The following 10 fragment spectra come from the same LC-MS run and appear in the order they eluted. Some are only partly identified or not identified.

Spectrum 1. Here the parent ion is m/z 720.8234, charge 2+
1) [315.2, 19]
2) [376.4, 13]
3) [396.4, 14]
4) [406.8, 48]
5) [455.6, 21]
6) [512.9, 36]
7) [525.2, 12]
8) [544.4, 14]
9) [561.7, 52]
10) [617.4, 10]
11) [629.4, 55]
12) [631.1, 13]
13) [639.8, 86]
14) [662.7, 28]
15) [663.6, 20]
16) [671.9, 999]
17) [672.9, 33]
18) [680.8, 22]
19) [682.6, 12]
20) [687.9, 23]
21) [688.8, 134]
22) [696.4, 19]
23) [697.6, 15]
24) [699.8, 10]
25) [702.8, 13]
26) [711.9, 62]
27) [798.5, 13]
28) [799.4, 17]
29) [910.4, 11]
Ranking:
1. (ac)-M(ox)EPDNS(ph)PRK(tmt) [98%]
Calculated monoisotopic mass: 1439.6319 Da
Cleavages seen: 2 of 8
Taxon: Mus musculus
Annotated peaks: 406.8 y5-H3PO4 2+ | 512.9 y7-H3PO4 2+ | 561.7 y7 2+ | 629.4 y3 | 671.9 p-H3PO4 2+ | 711.9 p-H2O 2+

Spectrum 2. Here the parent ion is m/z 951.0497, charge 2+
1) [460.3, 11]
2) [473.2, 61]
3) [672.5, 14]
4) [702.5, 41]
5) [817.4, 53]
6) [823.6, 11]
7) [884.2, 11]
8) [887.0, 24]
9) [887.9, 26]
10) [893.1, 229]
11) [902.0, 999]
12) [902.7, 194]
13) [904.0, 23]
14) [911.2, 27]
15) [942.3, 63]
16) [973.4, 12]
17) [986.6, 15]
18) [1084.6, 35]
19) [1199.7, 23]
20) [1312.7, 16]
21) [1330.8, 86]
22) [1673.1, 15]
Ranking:
1. (tmt)-K(tmt)DDK(tmt)SS(ph)PK(tmt) [80%]
2. (tmt)-K(tmt)DDK(tmt)S(ph)SPK(tmt) [10%]
Taxon: Mus musculus
Annotated peaks, taking the likeliest candidate: 473.2 y2 | 702.5 b2 | 817.4 b3 | 902.0 p-H3PO4 2+ | 942.3 p-H2O 2+ | 986.6 y5-H3PO4 | 1084.6 y5 | 1199.7 y6 | 1330.8 b6-H3PO4

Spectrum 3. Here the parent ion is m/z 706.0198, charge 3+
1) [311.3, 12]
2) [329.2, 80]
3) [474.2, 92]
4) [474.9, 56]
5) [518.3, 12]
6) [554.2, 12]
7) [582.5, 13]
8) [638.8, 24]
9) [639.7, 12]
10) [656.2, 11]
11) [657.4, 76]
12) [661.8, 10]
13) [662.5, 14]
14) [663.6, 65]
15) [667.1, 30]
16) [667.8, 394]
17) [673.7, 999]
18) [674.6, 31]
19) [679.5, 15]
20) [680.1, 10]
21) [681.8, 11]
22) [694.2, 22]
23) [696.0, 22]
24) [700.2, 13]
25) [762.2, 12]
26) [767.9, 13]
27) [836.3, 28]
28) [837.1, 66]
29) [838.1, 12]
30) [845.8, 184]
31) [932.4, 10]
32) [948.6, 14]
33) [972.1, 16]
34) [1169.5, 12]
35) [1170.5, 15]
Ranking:
1. (tmt)-K(tmt)STGDSQNLGSSS(ph)PGR [70%]
2. (tmt)-K(tmt)STGDSQNLGS(ph)SSPGR [10%]
3. (tmt)-K(tmt)STGDSQNLGSS(ph)SPGR [10%]
Taxon: Mus musculus
Annotated peaks, taking the likeliest candidate: 329.2 y3 | 474.2 b5 2+ | 638.8 b8 2+ | 657.4 b2-NH3 | 673.7 p-H3PO4 3+ | 845.8 b13-H3PO4 2+

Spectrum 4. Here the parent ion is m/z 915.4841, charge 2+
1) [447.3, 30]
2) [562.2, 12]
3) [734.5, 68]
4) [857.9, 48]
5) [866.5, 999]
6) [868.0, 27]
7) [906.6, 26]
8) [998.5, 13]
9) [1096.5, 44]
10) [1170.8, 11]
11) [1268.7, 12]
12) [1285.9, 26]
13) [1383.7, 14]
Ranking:
1. (tmt)-QK(tmt)S(ph)VDGDDAK(tmt) [90%]
Calculated monoisotopic mass: 1828.9540 Da
Cleavages seen: 3 of 9
Taxon: Mus musculus
Annotated peaks: 447.3 y2 | 562.2 y3 | 734.5 y5 | 866.5 p-H3PO4 2+ | 906.6 p-H2O 2+ | 998.5 b5-H3PO4 | 1096.5 b5 | 1170.8 b7-H3PO4 | 1268.7 b7 | 1285.9 b8-H3PO4 | 1383.7 b8

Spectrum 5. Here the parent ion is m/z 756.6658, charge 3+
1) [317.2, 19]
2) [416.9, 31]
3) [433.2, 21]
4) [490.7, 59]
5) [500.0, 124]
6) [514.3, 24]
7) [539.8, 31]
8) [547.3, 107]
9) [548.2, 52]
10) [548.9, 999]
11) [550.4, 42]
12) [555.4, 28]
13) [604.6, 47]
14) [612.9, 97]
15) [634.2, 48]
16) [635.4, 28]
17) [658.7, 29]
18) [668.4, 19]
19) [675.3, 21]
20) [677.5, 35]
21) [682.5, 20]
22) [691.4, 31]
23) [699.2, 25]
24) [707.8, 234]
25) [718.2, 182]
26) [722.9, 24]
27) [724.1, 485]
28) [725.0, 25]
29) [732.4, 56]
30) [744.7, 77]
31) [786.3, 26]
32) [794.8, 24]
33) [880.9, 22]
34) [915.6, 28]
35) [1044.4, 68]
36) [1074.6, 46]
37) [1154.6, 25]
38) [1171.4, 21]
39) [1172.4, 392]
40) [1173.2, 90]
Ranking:
1. (tmt)-SQS(ph)SDTEQPS(ph)PTSGGGK(tmt) [50%]
2. (tmt)-SQSS(ph)DTEQPS(ph)PTSGGGK(tmt) [30%]
3. (tmt)-S(ph)QSSDTEQPS(ph)PTSGGGK(tmt) [10%]
Taxon: Mus musculus
Annotated peaks, taking the likeliest candidate: 317.2 b1 | 433.2 y2 | 500.0 y8 2+ or y9-H3PO4 2+ | 514.3 b3-H3PO4 | 547.3 y4 | 548.2 y4 13C | 548.9 y9 2+ | 612.9 y10 2+ | 634.2 y5 | 677.5 y11 2+ | 699.2 b4 | 724.1 p-H3PO4 3+ | 786.3 a5 | 880.9 b14-H2O 2+ | 1044.4 b7 | 1074.6 b8-H3PO4 | 1171.4 b9-H3PO4 | 1172.4 b8 | 1173.2 b8 13C

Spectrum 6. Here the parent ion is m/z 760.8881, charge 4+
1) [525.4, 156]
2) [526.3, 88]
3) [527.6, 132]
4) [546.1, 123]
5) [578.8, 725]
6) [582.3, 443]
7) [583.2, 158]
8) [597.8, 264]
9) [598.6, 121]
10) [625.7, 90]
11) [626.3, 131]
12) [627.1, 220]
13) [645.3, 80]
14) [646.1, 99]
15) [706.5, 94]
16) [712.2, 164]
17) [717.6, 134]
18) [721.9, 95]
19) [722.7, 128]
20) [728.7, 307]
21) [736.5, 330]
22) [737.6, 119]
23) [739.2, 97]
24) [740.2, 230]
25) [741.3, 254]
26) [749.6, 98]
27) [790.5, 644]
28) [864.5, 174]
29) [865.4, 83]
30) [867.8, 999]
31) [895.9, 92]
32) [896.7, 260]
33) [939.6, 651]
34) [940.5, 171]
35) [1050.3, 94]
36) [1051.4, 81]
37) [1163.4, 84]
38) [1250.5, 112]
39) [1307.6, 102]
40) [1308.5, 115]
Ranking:
1. (tmt)-GEETAM(ox)WISGPGPAPSK(tmt)ST(ph)PEK(tmt) [65%]
2. (tmt)-GEETAM(ox)WISGPGPAPSK(tmt)S(ph)TPEK(tmt) [15%]
3. (tmt)-GEETAM(ox)WISGPGPAPS(ph)K(tmt)STPEK(tmt) [10%]
Annotated peaks, taking the likeliest candidate: 578.8 y12 3+ | 582.3 b8 2+ | 597.8 y13 3+ | 706.5 y8 2+ | 736.5 p-H3PO4 4+ | 790.5 y10 2+ | 864.5 b6 | 865.4 b6 13C | 867.8 y12 2+ | 895.9 y13 2+ | 939.6 y14 2+ | 1050.3 b7 | 1163.4 b8 | 1250.5 b9 | 1307.6 b10

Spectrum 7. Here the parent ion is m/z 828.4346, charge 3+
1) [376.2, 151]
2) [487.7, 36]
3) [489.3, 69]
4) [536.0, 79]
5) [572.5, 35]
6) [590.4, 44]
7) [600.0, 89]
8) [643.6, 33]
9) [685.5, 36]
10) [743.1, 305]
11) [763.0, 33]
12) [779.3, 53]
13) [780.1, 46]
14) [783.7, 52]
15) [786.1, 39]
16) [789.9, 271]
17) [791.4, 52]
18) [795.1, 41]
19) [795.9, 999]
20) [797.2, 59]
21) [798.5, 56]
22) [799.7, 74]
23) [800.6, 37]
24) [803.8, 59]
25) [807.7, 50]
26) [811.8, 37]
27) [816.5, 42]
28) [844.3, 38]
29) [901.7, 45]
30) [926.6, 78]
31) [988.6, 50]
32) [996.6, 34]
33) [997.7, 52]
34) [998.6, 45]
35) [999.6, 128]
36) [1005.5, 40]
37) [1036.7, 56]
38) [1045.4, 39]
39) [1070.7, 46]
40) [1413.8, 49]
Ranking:
1. (tmt)-AAAELLQSQGSQAGGS(ph)QTLK(tmt) [95%]
Calculated monoisotopic mass: 2482.2834 Da
Cleavages seen: 8 of 19
Taxon: Mus musculus
Annotated peaks: 376.2 y1 | 489.3 y2 | 590.4 y3 | 600.0 b10 2+ or y9 2+ | 685.5 b5 | 743.1 b13 2+ | 779.3 y13 2+ | 795.9 p-H3PO4 3+ | 798.5 b6 | 901.7 y7-H3PO4 | 926.6 b7 | 996.6 b8-NH3 | 999.6 y7 | 1005.5 b19-H3PO4 2+ | 1070.7 y8 | 1413.8 b12

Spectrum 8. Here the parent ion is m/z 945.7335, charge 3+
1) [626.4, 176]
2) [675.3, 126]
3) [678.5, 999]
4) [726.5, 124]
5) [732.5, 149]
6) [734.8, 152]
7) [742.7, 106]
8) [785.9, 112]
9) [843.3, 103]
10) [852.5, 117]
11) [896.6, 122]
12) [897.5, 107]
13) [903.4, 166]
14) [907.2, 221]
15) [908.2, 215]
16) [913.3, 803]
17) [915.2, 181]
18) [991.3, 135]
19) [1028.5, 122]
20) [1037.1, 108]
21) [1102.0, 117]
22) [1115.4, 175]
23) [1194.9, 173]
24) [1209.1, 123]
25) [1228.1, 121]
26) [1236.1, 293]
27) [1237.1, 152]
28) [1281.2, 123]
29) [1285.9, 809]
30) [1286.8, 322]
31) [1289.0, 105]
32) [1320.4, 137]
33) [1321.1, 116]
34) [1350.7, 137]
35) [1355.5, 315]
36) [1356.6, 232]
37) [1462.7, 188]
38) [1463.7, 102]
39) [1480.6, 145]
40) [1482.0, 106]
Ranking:
1. (tmt)-TLS(ph)QSSES(ph)GTLPSGPPGHTMEVSC(cam) [20%]
2. (tmt)-TLSQS(ph)SES(ph)GTLPSGPPGHTMEVSC(cam) [15%]
3. (tmt)-TLSQSS(ph)ES(ph)GTLPSGPPGHTMEVSC(cam) [10%]
4. (tmt)-T(ph)LSQSSES(ph)GTLPSGPPGHTMEVSC(cam) [10%]
5. none of these [45%]
Annotated peaks, taking the likeliest candidate: 678.5 y13 2+ | 734.8 y14 2+ | 852.5 b14-H2O 2+ | 1236.1 b21 2+ | 1285.9 b22 2+ | 1355.5 y13 | 1356.6 y13 13C | 1480.6 b11

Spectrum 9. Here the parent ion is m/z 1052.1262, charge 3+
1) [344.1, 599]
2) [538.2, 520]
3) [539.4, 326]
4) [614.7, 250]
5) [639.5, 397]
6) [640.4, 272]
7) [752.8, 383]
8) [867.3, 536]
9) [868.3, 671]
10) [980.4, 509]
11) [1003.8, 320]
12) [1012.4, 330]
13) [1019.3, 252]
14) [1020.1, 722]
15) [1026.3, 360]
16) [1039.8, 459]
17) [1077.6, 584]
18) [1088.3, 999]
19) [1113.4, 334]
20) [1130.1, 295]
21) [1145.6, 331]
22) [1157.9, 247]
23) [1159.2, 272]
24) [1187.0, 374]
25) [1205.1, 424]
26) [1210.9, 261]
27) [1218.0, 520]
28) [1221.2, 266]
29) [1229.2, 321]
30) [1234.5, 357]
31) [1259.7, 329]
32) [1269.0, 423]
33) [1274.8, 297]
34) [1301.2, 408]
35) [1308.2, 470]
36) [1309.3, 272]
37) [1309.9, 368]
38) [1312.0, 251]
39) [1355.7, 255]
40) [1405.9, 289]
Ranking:
1. (tmt)-NPPPQDYESDDES(ph)YEVLDLTEYAR [45%]
2. (tmt)-NPPPQDYES(ph)DDESYEVLDLTEYAR [25%]
3. (tmt)-NPPPQDY(ph)ESDDESYEVLDLTEYAR [15%]
4. (tmt)-NPPPQDYESDDESY(ph)EVLDLTEYAR [5%]
Taxon: Mus musculus
Annotated peaks, taking the likeliest candidate: 344.1 b1 | 538.2 y4 or b3 | 867.3 y7 | 980.4 y8 | 1019.3 p-H3PO4 3+ | 1088.3 b16 2+ | 1130.1 y18-H2O 2+ | 1405.9 y23 2+ or b22-H3PO4 2+

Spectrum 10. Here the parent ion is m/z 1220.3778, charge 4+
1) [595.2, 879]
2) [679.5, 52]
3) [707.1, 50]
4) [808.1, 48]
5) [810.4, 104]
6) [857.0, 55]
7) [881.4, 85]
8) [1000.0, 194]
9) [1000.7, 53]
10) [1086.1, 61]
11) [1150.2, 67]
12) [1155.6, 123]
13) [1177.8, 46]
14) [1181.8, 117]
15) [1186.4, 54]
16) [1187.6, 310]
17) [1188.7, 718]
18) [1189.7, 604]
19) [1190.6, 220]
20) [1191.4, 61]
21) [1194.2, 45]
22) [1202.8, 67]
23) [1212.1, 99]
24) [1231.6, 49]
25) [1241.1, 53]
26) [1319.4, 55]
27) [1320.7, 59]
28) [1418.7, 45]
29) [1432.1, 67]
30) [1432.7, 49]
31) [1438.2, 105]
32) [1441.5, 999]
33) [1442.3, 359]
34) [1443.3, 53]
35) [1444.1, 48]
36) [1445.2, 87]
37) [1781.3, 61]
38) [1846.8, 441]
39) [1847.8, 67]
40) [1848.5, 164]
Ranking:
1. (tmt)-SQQQK(tmt)PEEEAVSSSQS(ph)PTATEIPGPLGSGLMPPLPFFNK(tmt) [30%]
2. (tmt)-SQQQK(tmt)PEEEAVSSS(ph)QSPTATEIPGPLGSGLMPPLPFFNK(tmt) [10%]
3. (tmt)-SQQQK(tmt)PEEEAVSS(ph)SQSPTATEIPGPLGSGLMPPLPFFNK(tmt) [5%]
4. (tmt)-SQQQK(tmt)PEEEAVS(ph)SSQSPTATEIPGPLGSGLMPPLPFFNK(tmt) [5%]
5. none of these [50%]
Annotated peaks, taking the likeliest candidate: 595.2 y8 2+ | 857.0 b11 2+ | 881.4 y5 | 1000.0 y17 2+ | 1086.1 b16-H3PO4 2+ | 1155.6 b6 | 1188.7 y8 | 1189.7 y8 13C | 1432.7 y10 | 1441.5 b22 2+ | 1445.2 y25-NH3 2+

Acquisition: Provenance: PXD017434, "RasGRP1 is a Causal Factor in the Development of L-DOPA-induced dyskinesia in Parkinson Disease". The sample comes from Mus musculus. Recorded for this sample: material: striatum; treatment: L-DOPA; extract: phosphopeptide enrichment (Fe-NTA). The enzyme used for digestion was trypsin. The peptide ions were fragmented by CID; the mass spectrometer was Orbitrap Fusion. Fragment m/z values are accurate only to about 0.5.